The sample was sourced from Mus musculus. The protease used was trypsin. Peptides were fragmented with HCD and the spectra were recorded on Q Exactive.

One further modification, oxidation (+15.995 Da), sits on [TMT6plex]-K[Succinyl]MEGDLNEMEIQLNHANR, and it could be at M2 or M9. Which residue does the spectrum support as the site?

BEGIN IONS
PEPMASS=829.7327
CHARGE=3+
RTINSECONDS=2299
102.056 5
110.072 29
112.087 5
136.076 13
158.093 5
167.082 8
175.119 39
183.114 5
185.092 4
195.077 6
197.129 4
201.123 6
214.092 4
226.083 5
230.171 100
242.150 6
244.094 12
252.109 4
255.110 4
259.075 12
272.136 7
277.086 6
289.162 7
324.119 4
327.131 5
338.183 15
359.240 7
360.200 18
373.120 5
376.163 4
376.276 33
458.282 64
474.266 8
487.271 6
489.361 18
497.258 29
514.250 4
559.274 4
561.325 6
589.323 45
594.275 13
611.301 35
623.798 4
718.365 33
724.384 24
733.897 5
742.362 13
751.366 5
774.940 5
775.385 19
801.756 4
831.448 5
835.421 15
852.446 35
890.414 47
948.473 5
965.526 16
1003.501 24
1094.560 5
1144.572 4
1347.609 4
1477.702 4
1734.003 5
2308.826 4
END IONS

The site of modification is M9; the peptide is [TMT6plex]-K[Succinyl]MEGDLNEM[Oxidation]EIQLNHANR. b2 at 589.323, b3 at 718.365 and b5 at 890.414 will fit M9 but will not fit M2.

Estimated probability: 0.90
Fragment annotation: imm(E) (102.056), imm(H) (110.072), imm(R-NH3) (112.087), y1-NH3 (158.093), y1 (175.119), int NE-H2O (226.083), whole tag (230.171), int IQ (242.150), int NE (244.094), int NH (252.109), int EM[Oxidation]-H2O (259.075), y2-NH3 (272.136), int EM[Oxidation] (277.086), y2 (289.162), y3 (360.200), b1 (458.282), y4 (497.258), b7++ (559.274), a2 (561.325), b2 (589.323), y5-NH3 (594.275), y5 (611.301), b8++ (623.798), b3 (718.365), y6 (724.384), b4 (775.385), y7-NH3 (835.421), y7 (852.446), b5 (890.414), y8 (965.526), b6 (1003.501)